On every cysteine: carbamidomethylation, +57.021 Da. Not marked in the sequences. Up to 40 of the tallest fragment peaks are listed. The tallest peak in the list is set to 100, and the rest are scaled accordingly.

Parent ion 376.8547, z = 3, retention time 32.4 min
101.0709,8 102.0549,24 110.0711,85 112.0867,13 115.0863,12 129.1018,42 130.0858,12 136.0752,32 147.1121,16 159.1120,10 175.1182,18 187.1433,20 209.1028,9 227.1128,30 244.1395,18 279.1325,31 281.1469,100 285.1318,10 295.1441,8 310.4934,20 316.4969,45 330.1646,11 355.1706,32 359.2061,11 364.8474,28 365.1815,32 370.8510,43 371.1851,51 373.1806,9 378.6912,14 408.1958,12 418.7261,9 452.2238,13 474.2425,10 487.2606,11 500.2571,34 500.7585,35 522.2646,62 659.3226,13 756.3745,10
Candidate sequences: {"ESRPHSRPY": "99%"}
PTMs: none | Formula: C48H73N17O15 | Bonds covered: 6 of 8 | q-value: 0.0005 | Protein's organism: Homo sapiens | Peptide ends: one end was not made by the enzyme
Fragment assignments:
mz,ion
102.0549,a1
110.0711,immonium H
112.0867,immonium R-NH3
136.0752,immonium Y
244.1395,int SR
279.1325,y2
295.1441,b5-H2O++
330.1646,y5++
355.1706,b3-H2O
370.8510,precursor-H2O+++
371.1851,precursor-H2O+++ isotope
373.1806,b3
378.6912,y6++
452.2238,b4-H2O
474.2425,b8++
500.2571,y8++
500.7585,y8++ isotope
522.2646,y4
659.3226,y5
756.3745,y6

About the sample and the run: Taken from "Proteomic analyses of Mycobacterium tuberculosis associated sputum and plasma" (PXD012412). The study covers Mycobacterium tuberculosis and Homo sapiens. Proteins digested by filter-aided sample preparation (FASP) with trypsin; shotgun LC-MS/MS on an Ultimate 3000 nano-LC coupled to a Q Exactive mass spectrometer, data-dependent acquisition. Conditions of this sample: extract: FASP tryptic digest. Protein cleavage by trypsin. Which instrument and fragmentation? Q Exactive and HCD.